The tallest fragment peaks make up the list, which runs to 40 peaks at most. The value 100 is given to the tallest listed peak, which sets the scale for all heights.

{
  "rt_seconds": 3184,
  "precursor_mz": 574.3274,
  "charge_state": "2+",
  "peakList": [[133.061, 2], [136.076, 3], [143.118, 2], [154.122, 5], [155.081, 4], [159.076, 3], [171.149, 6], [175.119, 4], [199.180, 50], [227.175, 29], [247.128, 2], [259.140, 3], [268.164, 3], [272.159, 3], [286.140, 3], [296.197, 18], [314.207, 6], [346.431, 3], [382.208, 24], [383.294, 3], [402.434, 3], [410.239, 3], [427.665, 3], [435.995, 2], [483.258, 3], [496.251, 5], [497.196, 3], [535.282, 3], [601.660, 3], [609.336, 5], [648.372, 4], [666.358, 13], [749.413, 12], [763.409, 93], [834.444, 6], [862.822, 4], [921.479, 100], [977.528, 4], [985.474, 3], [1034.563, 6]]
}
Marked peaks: 175.119 -> y1 +R, 496.251 -> y4 +GYT, 609.336 -> y5 +L, 666.358 -> y6 +G, 763.409 -> y7 +P, 382.208 -> y7++, 834.444 -> y8 +A, 921.479 -> y9 +S, 1034.563 -> y10 +L, 227.175 -> b2 +LL, 314.207 -> b3 +S, 259.140 -> y2-NH3, 296.197 -> b3-H2O, 199.180 -> a2, 155.081 -> internal-PG, 159.076 -> internal-SA, 268.164 -> internal-PGL, 272.159 -> internal-LSA, 136.076 -> Y immonium
Leading candidate: LLSAPGLGYTR - confident, 99%
Elemental formula: C52H86N14O15
Bonds covered: 8 of 10
Protein match: Poly(3-hydroxyalkanoate) polymerase subunit PhaE (THSYN_06905, A0A2K8UGH2)
Taxon: Candidatus Thiodictyon
Measured neutral mass: 1146.640 Da

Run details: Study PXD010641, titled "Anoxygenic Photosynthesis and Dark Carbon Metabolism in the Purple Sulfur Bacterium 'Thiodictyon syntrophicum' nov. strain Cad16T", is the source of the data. The biological material was derived from Candidatus Thiodictyon syntrophicum str. Cad16. Cell pellets lysed in sodium deoxycholate, sonicated, digested with iST kit; nanoLC C18 column, Q Exactive DDA, label-free quantification with MaxQuant. Sample conditions: strain: Cad16T; genome: GCA_002813775.1; material: cells from in situ dialysis bag culture; medium: autotrophic Pfennig's medium II; setting: Lake Cadagno chemocline, in situ. Digestion was done with trypsin. Which instrument and fragmentation? Q Exactive and HCD.